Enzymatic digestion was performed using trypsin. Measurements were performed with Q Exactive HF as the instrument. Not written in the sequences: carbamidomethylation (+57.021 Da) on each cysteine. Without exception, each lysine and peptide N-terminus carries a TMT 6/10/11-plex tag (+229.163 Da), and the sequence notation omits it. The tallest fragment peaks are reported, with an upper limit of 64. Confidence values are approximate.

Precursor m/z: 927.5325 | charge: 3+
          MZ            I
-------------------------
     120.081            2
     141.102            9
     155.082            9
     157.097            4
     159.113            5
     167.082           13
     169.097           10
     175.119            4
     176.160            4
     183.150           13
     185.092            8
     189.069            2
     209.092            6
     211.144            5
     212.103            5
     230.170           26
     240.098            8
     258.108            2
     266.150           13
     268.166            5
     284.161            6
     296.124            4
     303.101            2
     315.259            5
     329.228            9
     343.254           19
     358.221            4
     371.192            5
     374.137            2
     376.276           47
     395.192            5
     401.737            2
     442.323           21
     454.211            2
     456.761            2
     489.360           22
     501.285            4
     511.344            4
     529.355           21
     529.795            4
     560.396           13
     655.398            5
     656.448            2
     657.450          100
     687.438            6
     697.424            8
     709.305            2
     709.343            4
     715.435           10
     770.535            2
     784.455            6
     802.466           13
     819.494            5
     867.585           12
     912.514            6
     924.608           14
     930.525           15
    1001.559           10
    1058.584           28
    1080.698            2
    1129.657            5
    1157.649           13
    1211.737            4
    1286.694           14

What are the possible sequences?
IVSWSQAGVEPSVMGVGPIPAIK [secure, 99%]

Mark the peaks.
141.10 [internal PA-CO] | 155.08 [internal GP] | 157.10 [internal GV] | 167.08 [internal PS-H2O] | 169.10 [internal PA] | 183.15 [internal PI-CO] | 185.09 [internal PS] | 189.07 [internal MG] | 211.14 [internal PI] | 230.17 [intact tag] | 266.15 [internal PSV-H2O] | 268.17 [internal GPI] | 284.16 [internal PSV] | 315.26 [a1] | 329.23 [y4++] | 343.25 [b1] | 376.28 [y1] | 442.32 [b2] | 489.36 [y2] | 511.34 [b3-H2O] | 529.36 [b3] | 560.40 [y3] | 657.45 [y4] | 687.44 [a4] | 697.42 [b4-H2O] | 715.44 [b4] | 770.54 [y5] | 784.46 [b5-H2O] | 802.47 [b5] | 867.59 [y6] | 912.51 [b6-H2O] | 924.61 [y7] | 930.53 [b6] | 1001.56 [b7] | 1058.58 [b8] | 1080.70 [y9] | 1129.66 [a9] | 1157.65 [b9] | 1211.74 [y10] | 1286.69 [b10]

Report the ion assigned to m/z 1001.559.
The ion at m/z 1001.559 is b7, corresponding to the first 7 residues (IVSWSQA), charge 1+.

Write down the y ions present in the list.
y1, y2, y3, y4, y5, y6, y7, y9 and y10.